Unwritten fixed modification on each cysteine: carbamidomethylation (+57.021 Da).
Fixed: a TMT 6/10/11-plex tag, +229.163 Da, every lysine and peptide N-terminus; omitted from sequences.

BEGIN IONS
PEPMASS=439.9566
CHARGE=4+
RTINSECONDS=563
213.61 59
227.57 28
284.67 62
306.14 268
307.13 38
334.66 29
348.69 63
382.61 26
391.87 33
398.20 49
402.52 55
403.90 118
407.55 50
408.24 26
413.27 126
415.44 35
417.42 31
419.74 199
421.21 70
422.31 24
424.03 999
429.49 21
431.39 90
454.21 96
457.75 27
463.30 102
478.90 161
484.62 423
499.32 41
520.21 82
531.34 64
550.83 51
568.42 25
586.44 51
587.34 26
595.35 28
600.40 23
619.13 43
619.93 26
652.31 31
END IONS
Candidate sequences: {"SHNQM(ox)QEHVDMR": "firm"}
Modifications: oxidation on M5; Precursor mass error: -0.6 ppm; Bonds covered: 7 of 11
What each peak is:
306.14: y2
413.27: b8+++ or b5-H2O++
421.21: y3
454.21: b2
457.75: y7++
484.62: b10+++
520.21: y4
531.34: y8++
568.42: b3
595.35: y9++
652.31: y10++

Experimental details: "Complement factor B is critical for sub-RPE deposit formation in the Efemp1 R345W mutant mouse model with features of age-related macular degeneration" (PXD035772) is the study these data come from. Derived from Mus musculus. Cleavage enzyme: trypsin. Tandem mass spectra were obtained on Orbitrap Fusion Lumos by means of CID fragmentation. Expect fragment mass errors of up to 0.5 m/z.